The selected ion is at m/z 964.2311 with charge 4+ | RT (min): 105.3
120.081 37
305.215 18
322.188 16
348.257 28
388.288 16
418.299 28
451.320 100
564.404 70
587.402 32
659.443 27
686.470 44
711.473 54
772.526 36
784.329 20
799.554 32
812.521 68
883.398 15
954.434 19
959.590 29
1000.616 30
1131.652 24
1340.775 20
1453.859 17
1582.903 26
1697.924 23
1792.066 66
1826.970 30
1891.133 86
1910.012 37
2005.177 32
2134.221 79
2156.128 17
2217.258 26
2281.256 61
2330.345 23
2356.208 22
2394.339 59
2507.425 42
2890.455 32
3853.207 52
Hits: {"[+304.2071]-K[+304.2071]M[+15.9949]DLIDLEDETIDAEVMNSLAVTMDDFR": "90%"}
Modifications: a TMTpro tag on the N-terminus, a TMTpro tag on K1 and oxidation on M2; Formula: C152[13C]14H271N35[15N]4O58S3; Calculated mass: 3852.8968 Da; Intensity explained: 21%; Backbone bonds with an ion: 11 of 27; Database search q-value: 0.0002; Residues whose order the peaks leave open: K1-D6, T11-D13, A14-E15, V16-L20, T23-D26, F27-R28
Peak identities: 120.081 = F immonium, 305.215 = cleaved tag, 322.188 = y2, 784.329 = y6, 883.398 = y7, 954.434 = y8, 1340.775 = b6, 1453.859 = b7, 1582.903 = b8, 1697.924 = b9, 1826.970 = b10, 1910.012 = b11-H2O, 2156.128 = b13, 2356.208 = b15

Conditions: Derived from Rattus norvegicus. Conditions of this sample: material: hippocampus; time: aged (70 weeks old at start); tmt mix: ethanol gavage and water gavage rats; fraction: 20. Proteins were subjected to digestion with trypsin. These spectra were measured on Q Exactive HF.